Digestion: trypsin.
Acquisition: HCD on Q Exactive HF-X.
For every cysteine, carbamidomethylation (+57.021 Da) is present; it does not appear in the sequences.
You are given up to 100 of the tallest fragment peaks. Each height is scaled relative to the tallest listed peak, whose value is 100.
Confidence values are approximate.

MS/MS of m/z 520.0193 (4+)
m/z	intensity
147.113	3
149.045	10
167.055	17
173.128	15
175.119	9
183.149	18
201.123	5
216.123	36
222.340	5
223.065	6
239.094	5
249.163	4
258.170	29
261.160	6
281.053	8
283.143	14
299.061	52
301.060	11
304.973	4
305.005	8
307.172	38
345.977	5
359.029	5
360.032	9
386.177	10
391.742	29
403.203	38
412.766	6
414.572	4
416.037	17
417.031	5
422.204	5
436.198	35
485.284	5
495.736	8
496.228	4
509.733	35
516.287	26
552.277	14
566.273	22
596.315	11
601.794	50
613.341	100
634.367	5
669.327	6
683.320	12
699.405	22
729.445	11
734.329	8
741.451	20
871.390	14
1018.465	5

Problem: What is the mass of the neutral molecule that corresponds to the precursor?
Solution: The calculation (m/z − 1.00728) × 4 returns 2076.048 Da.

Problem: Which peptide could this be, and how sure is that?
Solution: {"KDEDVFHFIAYVPINNR": "near certain, 99%"}

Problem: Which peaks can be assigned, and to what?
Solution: y1+ = 175.119; int(FI) = 261.160; y5++ = 307.172; y3-NH3+ = 386.177; y3+ = 403.203; b7++ = 436.198; b8++ = 509.733; y4+ = 516.287; b9++ = 566.273; y5-NH3+ = 596.315; b10++ = 601.794; y5+ = 613.341; b11++ = 683.320; b6+ = 734.329; b7+ = 871.390; b8+ = 1018.465

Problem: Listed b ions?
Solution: b6, b7, b8, b9, b10 and b11.

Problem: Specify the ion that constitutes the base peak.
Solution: mz=613.341; ion=y5+; description=the last 5 residues (PINNR), charge 1+

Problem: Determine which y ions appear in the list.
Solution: y1, y3, y4 and y5.